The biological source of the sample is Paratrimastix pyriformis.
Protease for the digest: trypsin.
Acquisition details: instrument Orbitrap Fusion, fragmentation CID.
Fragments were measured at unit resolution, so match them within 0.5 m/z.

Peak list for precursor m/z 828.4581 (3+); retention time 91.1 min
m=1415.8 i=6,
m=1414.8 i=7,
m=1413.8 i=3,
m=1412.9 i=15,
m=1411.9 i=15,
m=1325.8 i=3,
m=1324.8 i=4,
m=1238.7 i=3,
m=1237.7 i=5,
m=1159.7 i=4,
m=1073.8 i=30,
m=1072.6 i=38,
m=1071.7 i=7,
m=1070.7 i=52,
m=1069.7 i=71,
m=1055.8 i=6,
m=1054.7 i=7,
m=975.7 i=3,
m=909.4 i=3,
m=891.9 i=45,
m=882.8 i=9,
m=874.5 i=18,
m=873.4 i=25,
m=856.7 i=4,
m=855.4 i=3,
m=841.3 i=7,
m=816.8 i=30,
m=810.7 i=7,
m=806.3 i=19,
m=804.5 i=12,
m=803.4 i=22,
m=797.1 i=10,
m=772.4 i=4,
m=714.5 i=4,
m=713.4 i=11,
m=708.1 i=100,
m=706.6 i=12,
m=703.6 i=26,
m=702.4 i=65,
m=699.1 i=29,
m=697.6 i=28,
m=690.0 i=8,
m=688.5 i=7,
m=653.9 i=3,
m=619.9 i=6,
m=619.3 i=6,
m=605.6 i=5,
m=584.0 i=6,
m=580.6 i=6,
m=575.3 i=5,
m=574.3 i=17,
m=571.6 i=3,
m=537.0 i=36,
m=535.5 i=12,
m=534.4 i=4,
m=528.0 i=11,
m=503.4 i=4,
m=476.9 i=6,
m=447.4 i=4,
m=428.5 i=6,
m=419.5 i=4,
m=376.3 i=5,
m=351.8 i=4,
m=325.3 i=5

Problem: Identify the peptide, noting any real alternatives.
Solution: [TMT6plex]-AMAAPTTPVPASSPTATPASAK[TMT6plex]
Assignment confidence: confident, 99%

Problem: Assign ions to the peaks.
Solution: 351.8: y5(2+) | 376.3: y1 | 447.4: y2 | 503.4: b3 | 534.4: y3 | 535.5: b9(2+) | 537.0: y9(2+) | 574.3: b4 | 575.3: b4 iso1 | 619.3: b11(2+) | 653.9: b12-18(2+) | 697.6: b13-18(2+) | 702.4: y5 | 703.6: y5 iso1 | 706.6: b13(2+) | 708.1: y13(2+) | 772.4: b6 | 803.4: y6 | 804.5: y6 iso1 | 806.3: y15(2+) | 855.4: b7-18 | 856.7: y16(2+) | 873.4: b7 | 891.9: b17(2+) | 1069.7: b9 | 1070.7: b9 iso1 | 1072.6: y9 | 1073.8: y9 iso1 | 1159.7: y10 | 1237.7: b11 | 1238.7: b11 iso1 | 1324.8: b12 | 1325.8: b12 iso1 | 1411.9: b13 | 1412.9: b13 iso1 | 1414.8: y13 | 1415.8: y13 iso1

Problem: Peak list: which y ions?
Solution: y1, y2, y3, y5, y6, y9, y10, y13, y15 and y16.

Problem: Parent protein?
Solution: Nucleolar and coiled-body phosphoprotein 1 (PAPYR_858, A0ABQ8USZ7), residues 53 to 74.

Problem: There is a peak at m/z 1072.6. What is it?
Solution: m/z: 1072.6 | Ion: y9 | Description: the last 9 residues (PTATPASAK), charge 1+